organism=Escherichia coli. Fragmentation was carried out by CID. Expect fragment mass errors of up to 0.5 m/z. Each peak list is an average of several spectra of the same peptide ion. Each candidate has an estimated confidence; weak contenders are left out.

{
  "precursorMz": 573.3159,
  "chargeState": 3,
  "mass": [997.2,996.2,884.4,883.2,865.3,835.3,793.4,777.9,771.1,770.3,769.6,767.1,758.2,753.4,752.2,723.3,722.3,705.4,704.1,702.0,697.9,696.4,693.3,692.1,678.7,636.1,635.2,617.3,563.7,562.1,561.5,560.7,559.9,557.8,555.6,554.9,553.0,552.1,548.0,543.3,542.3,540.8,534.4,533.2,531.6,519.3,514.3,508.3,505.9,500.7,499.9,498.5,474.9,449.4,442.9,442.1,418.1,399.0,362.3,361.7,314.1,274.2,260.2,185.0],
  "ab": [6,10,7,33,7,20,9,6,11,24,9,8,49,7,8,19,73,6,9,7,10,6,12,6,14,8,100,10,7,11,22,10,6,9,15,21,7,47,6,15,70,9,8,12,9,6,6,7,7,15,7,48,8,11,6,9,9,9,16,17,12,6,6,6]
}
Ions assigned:
y4	362.3
y7	635.2
y8	722.3
y8++	361.7
y9	835.3
y9++	418.1
y10++	474.9
b2	185.0
b8	770.3
b9	883.2
b9++	442.1
b10++	498.5
b11++	542.3
b14++	678.7
b16++	758.2
b11-H2O++	533.2
y7 isotope	636.1
y8 isotope	723.3
Proposed peptides:
#1 IALSQASVLISGESGTGK | strong, 90%
PTMs: none; Elemental formula: C73H128N20O27; Calculated monoisotopic mass: 1716.9258 Da; Cleavages seen: 7 of 17; Organism: Escherichia coli; Residues whose order the peaks leave open: I1-A2, L3-V8, G12-S14, G15-T16, G17-K18